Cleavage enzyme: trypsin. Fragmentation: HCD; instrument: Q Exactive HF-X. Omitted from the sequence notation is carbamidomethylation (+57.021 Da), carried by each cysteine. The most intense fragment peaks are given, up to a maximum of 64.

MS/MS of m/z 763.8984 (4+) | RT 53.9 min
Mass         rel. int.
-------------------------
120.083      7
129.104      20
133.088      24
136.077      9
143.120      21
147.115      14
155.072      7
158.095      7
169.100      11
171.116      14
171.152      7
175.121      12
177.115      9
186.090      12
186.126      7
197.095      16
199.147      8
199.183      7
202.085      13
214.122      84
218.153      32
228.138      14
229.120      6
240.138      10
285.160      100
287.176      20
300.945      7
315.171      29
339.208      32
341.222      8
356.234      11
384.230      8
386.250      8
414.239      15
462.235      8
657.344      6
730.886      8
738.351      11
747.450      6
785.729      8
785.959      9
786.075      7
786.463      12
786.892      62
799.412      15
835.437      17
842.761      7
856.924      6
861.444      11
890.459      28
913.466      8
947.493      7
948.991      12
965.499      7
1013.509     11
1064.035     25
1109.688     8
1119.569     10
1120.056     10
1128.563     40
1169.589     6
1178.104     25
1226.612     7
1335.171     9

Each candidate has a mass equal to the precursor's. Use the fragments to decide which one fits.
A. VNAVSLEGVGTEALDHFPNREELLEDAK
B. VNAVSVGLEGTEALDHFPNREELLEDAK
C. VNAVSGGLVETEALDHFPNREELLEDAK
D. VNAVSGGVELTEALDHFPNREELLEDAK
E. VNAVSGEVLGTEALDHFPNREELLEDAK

The answer is VNAVSGGLVETEALDHFPNREELLEDAK, option C.

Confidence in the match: 99%
Peak assignments: y_1 147.115 | y_2 218.153 | y_11^2 657.344 | y_12^2 730.886 | y_13^2 799.412 | y_14^2 856.924 | y_15^2 913.466 | y_16^2 948.991 | y_17^2 1013.509 | y_18^2 1064.035 | y_19^2 1128.563 | y_20^2 1178.104 | y_20^3 785.729 | y_23^3 861.444 | y_24^2 1335.171 | y_24^3 890.459 | b_2 214.122 | b_3 285.160 | b_4 384.230 | y_1-18 129.104 | y_3-18 315.171 | y_19-18^2 1119.569 | y_19-17^2 1120.056 | y_20-17^2 1169.589 | b_2-17 197.095 | a_2 186.126 | a_4 356.234 | internal AV-28 143.120 | internal NA-28 158.095 | internal AV 171.116 | internal NA 186.090 | internal SGG 202.085 | internal GGL 228.138 | internal VE 229.120 | Imm-F 120.083